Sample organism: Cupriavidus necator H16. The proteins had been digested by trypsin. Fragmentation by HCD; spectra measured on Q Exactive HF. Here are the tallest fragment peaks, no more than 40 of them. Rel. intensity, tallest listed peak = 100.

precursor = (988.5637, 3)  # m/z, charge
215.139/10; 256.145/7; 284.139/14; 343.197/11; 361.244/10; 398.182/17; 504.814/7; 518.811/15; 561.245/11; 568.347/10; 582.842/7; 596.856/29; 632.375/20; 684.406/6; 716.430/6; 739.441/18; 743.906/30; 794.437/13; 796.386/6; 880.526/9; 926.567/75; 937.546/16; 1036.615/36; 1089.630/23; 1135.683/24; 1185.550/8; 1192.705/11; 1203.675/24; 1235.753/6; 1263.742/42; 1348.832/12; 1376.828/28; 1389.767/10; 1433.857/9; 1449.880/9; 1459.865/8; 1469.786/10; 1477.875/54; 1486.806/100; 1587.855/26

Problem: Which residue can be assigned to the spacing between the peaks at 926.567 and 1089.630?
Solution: Peak-to-peak difference 163.063; matches tyrosine (Y), residue mass 163.063.

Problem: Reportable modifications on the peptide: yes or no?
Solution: Nope.

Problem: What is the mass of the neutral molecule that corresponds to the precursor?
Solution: Result 2962.669 Da; calc: (m/z − 1.00728) × 3.

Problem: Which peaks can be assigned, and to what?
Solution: 1486.806 y12, 926.567 y8, 1477.875 b15, 1263.742 b13, 1036.615 b10, 743.906 y12^2, 596.856 b12^2, 1376.828 b14, 1587.855 y13, 1203.675 y10, 1135.683 b11, 1089.630 y9, 632.375 b13^2, 739.441 b15^2, 398.182 int. PWN, 937.546 b9, 518.811 b10^2, 284.139 int. PW, 794.437 y13^2, 1348.832 a14, 561.245 int. PWNY, 1192.705 b12, 343.197 int. QIT, 215.139 int. IT, 361.244 y3, 1469.786 y12-17, 568.347 b11^2, 1449.880 a15, 880.526 b8, 1459.865 b15-18, 256.145 int. PW-28, 1235.753 a13, 684.406 b6, 716.430 y6

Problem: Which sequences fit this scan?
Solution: SLVVREPVGVVGAITPWNYPLNQITLK
Est. probability: 99%

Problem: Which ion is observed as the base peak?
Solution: mz=1486.806; ion=y12; description=the last 12 residues (PWNYPLNQITLK), charge 1+

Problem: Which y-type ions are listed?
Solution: y3, y6, y8, y9, y10, y12 and y13.